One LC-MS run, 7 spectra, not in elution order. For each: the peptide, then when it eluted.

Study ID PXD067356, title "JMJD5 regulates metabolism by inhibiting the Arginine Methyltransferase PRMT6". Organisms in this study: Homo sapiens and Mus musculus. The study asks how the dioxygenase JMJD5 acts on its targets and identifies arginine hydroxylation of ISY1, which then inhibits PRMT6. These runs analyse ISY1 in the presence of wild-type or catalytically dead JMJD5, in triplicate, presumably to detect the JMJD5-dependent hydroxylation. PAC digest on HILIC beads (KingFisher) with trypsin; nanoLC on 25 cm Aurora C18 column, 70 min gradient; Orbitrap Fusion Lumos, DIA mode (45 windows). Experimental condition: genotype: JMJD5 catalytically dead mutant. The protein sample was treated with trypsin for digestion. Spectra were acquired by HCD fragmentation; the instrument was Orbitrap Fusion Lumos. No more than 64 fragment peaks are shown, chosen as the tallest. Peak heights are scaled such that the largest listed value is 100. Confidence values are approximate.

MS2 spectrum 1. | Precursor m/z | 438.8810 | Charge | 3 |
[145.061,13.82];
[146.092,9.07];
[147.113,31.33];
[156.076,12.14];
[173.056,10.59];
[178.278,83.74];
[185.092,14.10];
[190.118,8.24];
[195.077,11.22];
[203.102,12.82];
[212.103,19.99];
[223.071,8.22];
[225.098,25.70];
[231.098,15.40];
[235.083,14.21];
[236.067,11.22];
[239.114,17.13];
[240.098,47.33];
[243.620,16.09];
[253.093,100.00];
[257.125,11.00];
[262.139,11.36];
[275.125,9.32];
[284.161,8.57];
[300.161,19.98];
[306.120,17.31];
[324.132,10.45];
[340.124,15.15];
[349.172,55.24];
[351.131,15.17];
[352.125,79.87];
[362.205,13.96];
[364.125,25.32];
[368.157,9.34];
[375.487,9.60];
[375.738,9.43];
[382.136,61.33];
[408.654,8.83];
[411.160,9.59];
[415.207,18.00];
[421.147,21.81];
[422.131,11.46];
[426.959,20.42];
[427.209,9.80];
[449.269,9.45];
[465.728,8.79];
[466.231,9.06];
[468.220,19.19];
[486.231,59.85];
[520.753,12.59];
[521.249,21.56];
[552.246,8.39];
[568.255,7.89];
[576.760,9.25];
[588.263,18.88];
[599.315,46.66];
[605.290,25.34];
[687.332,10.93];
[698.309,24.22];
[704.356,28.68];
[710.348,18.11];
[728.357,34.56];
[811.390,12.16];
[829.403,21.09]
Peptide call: QQQTTEIHSDK (99%)
Annotated peaks:
- y1, 147.113
- y2, 262.139
- y3, 349.172
- y4++, 243.620
- y5, 599.315
- y5++, 300.161
- y6, 728.357
- y7++, 415.207
- y8++, 465.728
- b2, 257.125
- b4, 486.231
- b7, 829.403
- y6-H2O, 710.348
- y9-H2O++, 520.753
- y9-NH3++, 521.249
- b2-H2O, 239.114
- b2-NH3, 240.098
- b3-NH3, 368.157
- b4-H2O, 468.220
- b6-H2O, 698.309
- b7-H2O, 811.390
- internal HSD, 340.124
- y8++ isotope, 466.231
Recorded at 7.4 min

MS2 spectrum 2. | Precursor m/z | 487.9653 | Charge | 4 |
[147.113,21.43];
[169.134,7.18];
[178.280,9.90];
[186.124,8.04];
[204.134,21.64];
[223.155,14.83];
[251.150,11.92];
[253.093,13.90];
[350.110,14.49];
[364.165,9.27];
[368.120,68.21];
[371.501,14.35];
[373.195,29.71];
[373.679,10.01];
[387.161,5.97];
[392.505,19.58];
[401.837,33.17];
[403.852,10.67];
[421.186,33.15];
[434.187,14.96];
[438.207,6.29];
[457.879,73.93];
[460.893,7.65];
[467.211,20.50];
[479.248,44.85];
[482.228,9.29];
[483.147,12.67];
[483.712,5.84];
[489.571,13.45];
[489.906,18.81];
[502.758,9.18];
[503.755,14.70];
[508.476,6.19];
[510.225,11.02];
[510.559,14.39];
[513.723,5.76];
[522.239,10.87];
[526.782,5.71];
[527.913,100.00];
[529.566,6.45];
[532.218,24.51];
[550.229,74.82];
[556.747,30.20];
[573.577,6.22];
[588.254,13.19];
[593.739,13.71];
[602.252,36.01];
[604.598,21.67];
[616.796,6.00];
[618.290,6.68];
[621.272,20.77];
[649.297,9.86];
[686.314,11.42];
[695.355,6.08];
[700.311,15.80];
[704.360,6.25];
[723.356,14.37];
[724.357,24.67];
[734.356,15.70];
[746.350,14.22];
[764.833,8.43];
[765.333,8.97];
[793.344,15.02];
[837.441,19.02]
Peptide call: HDDDRRFTC[Carbamidomethyl]PVEGC[Carbamidomethyl]GK (99%)
Annotated peaks:
- y1, 147.113
- y2, 204.134
- y3, 364.165
- y4, 421.186
- y5, 550.229
- y6, 649.297
- y7, 746.350
- y7++, 373.679
- y12+++, 489.571
- y13+++, 527.913
- y15+++, 604.598
- b2, 253.093
- b3, 368.120
- b4, 483.147
- b8++, 522.239
- b9++, 602.252
- b9+++, 401.837
- b10+++, 434.187
- b11++, 700.311
- b11+++, 467.211
- b12++, 764.833
- b12+++, 510.225
- b13++, 793.344
- y2-H2O, 186.124
- y5-H2O, 532.218
- b3-H2O, 350.110
- b8-NH3++, 513.723
- b9-NH3++, 593.739
- p-NH3++++, 483.712
- internal DDR, 387.161
- y12+++ isotope, 489.906
- b12+++ isotope, 510.559
- b12++ isotope, 765.333
Recorded at 21.6 min

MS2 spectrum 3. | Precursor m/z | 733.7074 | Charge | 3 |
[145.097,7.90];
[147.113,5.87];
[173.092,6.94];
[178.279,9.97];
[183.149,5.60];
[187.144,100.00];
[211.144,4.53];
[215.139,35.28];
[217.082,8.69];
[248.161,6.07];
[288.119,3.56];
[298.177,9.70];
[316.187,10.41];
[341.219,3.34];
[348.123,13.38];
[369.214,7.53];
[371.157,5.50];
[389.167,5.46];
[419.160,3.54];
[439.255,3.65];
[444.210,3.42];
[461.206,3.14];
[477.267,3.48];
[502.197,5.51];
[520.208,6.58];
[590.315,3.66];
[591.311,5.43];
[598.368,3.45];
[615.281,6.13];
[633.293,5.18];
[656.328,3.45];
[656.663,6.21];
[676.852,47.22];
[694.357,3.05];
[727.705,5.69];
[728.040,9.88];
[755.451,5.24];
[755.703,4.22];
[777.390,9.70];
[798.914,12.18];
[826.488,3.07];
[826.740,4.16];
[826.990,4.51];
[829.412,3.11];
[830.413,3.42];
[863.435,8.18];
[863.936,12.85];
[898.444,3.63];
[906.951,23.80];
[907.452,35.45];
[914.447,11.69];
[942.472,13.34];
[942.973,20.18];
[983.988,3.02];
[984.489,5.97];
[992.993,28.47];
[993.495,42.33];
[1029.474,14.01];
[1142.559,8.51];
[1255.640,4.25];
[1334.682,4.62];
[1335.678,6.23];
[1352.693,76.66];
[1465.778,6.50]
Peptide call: TLTASEMLPLLDHWNTQTK (99%)
Annotated peaks:
- y1, 147.113
- y2, 248.161
- y4, 477.267
- y5, 591.311
- y6, 777.390
- y7, 914.447
- y8, 1029.474
- y9, 1142.559
- y10, 1255.640
- y11, 1352.693
- y11++, 676.852
- y12, 1465.778
- y13++, 798.914
- y14++, 863.435
- y15++, 906.951
- y16++, 942.472
- y17++, 992.993
- b2, 215.139
- b3, 316.187
- y11-H2O, 1334.682
- y11-NH3, 1335.678
- y15-NH3++, 898.444
- y17-H2O++, 983.988
- y17-NH3++, 984.489
- b3-H2O, 298.177
- b4-H2O, 369.214
- b8-H2O, 829.412
- a2, 187.144
- p-H2O+++, 727.705
- p-NH3+++, 728.040
- internal TA-CO, 145.097
- internal TA, 173.092
- internal LP-CO, 183.149
- internal LP, 211.144
- internal SE, 217.082
- internal ASE, 288.119
- internal SEM, 348.123
- internal TASE, 389.167
- internal ASEM, 419.160
- internal PLLD, 439.255
- internal SEML, 461.206
- y14++ isotope, 863.936
- y15++ isotope, 907.452
- y16++ isotope, 942.973
- y17++ isotope, 993.495
Recorded at 49.2 min

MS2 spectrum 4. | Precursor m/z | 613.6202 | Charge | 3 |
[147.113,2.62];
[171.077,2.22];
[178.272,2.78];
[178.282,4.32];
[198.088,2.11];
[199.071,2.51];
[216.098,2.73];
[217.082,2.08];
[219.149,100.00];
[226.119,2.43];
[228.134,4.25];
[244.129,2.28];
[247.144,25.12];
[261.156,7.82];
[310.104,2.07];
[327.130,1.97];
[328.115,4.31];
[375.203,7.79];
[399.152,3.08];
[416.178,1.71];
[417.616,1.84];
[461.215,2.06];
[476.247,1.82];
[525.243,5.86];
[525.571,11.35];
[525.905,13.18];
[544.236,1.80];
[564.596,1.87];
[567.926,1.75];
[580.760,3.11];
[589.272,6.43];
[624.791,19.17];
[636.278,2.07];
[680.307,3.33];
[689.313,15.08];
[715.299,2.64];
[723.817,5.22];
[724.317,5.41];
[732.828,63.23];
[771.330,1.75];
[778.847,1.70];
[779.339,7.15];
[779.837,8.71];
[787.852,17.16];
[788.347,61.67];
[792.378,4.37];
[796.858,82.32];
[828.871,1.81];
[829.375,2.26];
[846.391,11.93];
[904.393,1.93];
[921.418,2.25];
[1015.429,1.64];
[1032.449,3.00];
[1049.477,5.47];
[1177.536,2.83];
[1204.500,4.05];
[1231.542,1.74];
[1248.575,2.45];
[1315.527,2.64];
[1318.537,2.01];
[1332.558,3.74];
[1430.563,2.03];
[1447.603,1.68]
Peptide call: FVQSEAQQERC[Carbamidomethyl]SQNK (99%)
Annotated peaks:
- y1, 147.113
- y2, 261.156
- y4, 476.247
- y5, 636.278
- y6, 792.378
- y7, 921.418
- y7++, 461.215
- y8, 1049.477
- y8++, 525.243
- y9, 1177.536
- y9++, 589.272
- y10, 1248.575
- y10++, 624.791
- y11++, 689.313
- y12++, 732.828
- y13++, 796.858
- y14++, 846.391
- y14+++, 564.596
- b2, 247.144
- b3, 375.203
- y2-NH3, 244.129
- y7-NH3, 904.393
- y8-NH3, 1032.449
- y9-NH3++, 580.760
- y10-NH3, 1231.542
- y11-H2O++, 680.307
- y12-H2O++, 723.817
- y12-NH3++, 724.317
- y13-H2O++, 787.852
- y13-NH3++, 788.347
- a2, 219.149
- internal QS-H2O, 198.088
- internal SE-H2O, 199.071
- internal QS, 216.098
- internal SE, 217.082
- internal VQ, 228.134
- internal QSEA, 416.178
Recorded at 16.2 min

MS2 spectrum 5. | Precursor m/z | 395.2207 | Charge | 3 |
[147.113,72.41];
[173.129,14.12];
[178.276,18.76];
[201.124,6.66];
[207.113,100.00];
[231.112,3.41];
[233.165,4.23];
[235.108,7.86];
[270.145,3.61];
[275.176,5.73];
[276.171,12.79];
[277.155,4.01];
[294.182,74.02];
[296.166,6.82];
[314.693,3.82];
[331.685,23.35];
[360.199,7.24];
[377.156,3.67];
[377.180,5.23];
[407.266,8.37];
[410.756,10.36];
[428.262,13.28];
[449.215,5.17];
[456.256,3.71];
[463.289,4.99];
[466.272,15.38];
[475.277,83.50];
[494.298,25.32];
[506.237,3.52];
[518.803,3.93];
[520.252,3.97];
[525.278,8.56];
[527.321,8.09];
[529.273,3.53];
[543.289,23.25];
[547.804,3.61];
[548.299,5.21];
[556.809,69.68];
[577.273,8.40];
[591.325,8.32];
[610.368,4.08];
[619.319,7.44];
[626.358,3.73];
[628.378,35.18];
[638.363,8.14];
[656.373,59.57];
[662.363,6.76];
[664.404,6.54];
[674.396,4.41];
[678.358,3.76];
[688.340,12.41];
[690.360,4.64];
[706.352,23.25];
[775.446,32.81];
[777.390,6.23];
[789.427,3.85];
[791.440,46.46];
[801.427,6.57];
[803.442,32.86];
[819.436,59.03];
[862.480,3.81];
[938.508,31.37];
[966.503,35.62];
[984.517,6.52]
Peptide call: AYERGISLFK (99%)
Annotated peaks:
- y1, 147.113
- y2, 294.182
- y3, 407.266
- y4, 494.298
- y6, 664.404
- y7++, 410.756
- y8++, 475.277
- y9++, 556.809
- b2, 235.108
- b4, 520.252
- b5, 577.273
- b6, 690.360
- b7, 777.390
- y2-H2O, 276.171
- y2-NH3, 277.155
- y8-H2O++, 466.272
- y9-H2O++, 547.804
- y9-NH3++, 548.299
- a2, 207.113
- a6, 662.363
- internal IS-CO, 173.129
- internal IS, 201.124
- internal YER, 449.215
- internal ERGI, 456.256
- internal YERG, 506.237
Recorded at 31.8 min

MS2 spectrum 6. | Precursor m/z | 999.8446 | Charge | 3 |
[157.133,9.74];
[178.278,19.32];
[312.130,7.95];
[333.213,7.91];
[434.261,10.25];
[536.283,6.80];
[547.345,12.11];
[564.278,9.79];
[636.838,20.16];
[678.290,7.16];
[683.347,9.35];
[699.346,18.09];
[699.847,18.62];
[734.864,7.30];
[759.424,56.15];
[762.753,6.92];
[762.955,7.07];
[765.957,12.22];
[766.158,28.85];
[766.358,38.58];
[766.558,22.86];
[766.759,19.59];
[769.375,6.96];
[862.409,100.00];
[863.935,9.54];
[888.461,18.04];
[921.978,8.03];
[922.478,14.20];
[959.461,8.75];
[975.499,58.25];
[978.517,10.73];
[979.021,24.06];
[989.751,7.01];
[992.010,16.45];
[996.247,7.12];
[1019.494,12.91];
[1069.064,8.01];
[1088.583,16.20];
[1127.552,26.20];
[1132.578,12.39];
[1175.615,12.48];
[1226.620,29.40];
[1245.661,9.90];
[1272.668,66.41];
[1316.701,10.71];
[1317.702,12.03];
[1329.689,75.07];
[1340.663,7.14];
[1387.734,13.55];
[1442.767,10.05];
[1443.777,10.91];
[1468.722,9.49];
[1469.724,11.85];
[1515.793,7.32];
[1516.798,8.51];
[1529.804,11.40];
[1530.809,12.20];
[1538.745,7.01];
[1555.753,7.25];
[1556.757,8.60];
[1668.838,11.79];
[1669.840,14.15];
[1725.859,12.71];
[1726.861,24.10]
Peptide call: AISMSRTDPPAVNGASLGPSISEPDLTSVK (99%)
Annotated peaks:
- y3, 333.213
- y4, 434.261
- y5, 547.345
- y7, 759.424
- y8, 888.461
- y9, 975.499
- y10, 1088.583
- y11, 1175.615
- y12, 1272.668
- y12++, 636.838
- y13, 1329.689
- y14, 1442.767
- y15, 1529.804
- b8, 862.409
- b9, 959.461
- b11, 1127.552
- b11++, 564.278
- b12, 1226.620
- b13, 1340.663
- b14++, 699.346
- b15, 1468.722
- b15++, 734.864
- b16, 1555.753
- b17, 1668.838
- b18, 1725.859
- y10-NH3++, 536.283
- b16-H2O++, 769.375
- a2, 157.133
- b14++ isotope, 699.847
- y14 isotope, 1443.777
- b15 isotope, 1469.724
- y15 isotope, 1530.809
- b16 isotope, 1556.757
- b17 isotope, 1669.840
- b18 isotope, 1726.861
Recorded at 40.4 min

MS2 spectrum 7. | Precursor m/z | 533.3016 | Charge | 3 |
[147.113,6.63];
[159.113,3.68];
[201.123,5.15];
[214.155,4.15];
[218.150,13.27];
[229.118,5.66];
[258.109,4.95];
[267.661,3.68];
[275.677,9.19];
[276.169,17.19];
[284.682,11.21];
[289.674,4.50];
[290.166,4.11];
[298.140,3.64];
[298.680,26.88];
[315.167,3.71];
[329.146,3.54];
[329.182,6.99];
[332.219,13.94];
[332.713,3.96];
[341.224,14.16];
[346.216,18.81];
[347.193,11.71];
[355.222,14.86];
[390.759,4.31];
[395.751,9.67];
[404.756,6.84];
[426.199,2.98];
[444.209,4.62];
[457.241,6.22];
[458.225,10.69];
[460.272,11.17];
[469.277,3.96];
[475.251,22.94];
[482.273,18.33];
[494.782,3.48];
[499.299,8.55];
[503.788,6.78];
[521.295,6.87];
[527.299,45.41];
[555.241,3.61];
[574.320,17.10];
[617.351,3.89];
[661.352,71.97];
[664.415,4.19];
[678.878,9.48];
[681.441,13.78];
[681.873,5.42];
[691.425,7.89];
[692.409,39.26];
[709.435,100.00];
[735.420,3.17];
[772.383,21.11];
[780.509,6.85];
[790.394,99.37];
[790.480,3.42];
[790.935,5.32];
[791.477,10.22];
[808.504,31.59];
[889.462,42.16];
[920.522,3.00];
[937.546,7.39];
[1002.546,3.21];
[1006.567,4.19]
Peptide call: QIRTPLVESVQEAK (99%)
Annotated peaks:
- y1, 147.113
- y2, 218.150
- y3, 347.193
- y4, 475.251
- y5, 574.320
- y6, 661.352
- y7, 790.394
- y8, 889.462
- y9, 1002.546
- y12++, 678.878
- y13++, 735.420
- b4, 499.299
- b5++, 298.680
- b6, 709.435
- b6++, 355.222
- b7, 808.504
- b7++, 404.756
- b8, 937.546
- b8++, 469.277
- y2-NH3, 201.123
- y3-H2O, 329.182
- y4-H2O, 457.241
- y4-NH3, 458.225
- y7-H2O, 772.383
- b4-NH3, 482.273
- b5-H2O++, 289.674
- b5-NH3++, 290.166
- b6-H2O, 691.425
- b6-NH3, 692.409
- b6-H2O++, 346.216
- b7-NH3, 791.477
- b7-H2O++, 395.751
- b8-NH3, 920.522
- b8-H2O++, 460.272
- b9-H2O, 1006.567
- b9-H2O++, 503.788
- b11-H2O++, 617.351
- b12-H2O++, 681.873
- a2, 214.155
- a6, 681.441
- a7, 780.509
- p-H2O+++, 527.299
- internal VE, 229.118
- internal QE, 258.109
- internal SVQ, 315.167
- internal QEA, 329.146
- internal ESVQ, 444.209
Recorded at 30.2 min